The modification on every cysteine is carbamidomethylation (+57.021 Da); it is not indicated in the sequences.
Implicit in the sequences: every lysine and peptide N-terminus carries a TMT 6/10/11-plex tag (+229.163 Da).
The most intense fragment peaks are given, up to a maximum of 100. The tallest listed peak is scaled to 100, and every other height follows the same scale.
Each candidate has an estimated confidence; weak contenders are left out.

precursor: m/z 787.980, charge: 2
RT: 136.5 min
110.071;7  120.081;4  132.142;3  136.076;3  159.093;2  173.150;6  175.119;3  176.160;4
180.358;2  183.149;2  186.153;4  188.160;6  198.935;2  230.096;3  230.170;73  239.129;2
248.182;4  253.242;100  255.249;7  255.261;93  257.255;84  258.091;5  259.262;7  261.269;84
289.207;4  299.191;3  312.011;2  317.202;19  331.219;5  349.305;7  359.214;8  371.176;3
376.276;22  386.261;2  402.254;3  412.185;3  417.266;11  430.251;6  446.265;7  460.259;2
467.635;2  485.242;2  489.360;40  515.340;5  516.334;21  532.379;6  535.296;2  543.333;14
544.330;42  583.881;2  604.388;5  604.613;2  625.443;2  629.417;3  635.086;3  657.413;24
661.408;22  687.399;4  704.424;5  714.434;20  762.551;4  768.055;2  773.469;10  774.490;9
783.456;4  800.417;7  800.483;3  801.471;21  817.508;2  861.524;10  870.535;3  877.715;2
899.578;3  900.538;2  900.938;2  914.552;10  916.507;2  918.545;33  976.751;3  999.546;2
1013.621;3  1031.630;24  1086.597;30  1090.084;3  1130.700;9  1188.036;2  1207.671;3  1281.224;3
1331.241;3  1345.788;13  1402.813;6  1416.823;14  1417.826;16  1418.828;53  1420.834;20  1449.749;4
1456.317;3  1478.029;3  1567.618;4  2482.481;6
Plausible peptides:
* SQVLGSIGDLK 99%
Modified residues: only the fixed ones
Elemental formula: C64[13C]8H125N15[15N]2O21
Intensity explained: 39%
Cleavages seen: 10 of 10
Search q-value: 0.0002
Species: Mytilus galloprovincialis
Ions assigned: 376.276: y1 +K, 489.360: y2 +L, 604.388: y3 +D, 661.408: y4 +G, 774.490: y5 +I, 861.524: y6 +S, 918.545: y7 +G, 1031.630: y8 +L, 1130.700: y9 +V, 317.202: b1 +S, 544.330: b3 +QV, 657.413: b4 +L, 714.434: b5 +G, 801.471: b6 +S, 914.552: b7 +I, 1086.597: b9 +GD, 900.538: y7-H2O, 1013.621: y8-H2O, 783.456: b6-H2O, 289.207: a1, 417.266: a2, 516.334: a3, 629.417: a4, 773.469: a6, 230.170: whole tag

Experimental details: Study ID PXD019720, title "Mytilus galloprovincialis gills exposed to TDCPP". The sample analysed here came from Mytilus galloprovincialis. Proteolysis was carried out with trypsin. Which instrument? LTQ Orbitrap Elite.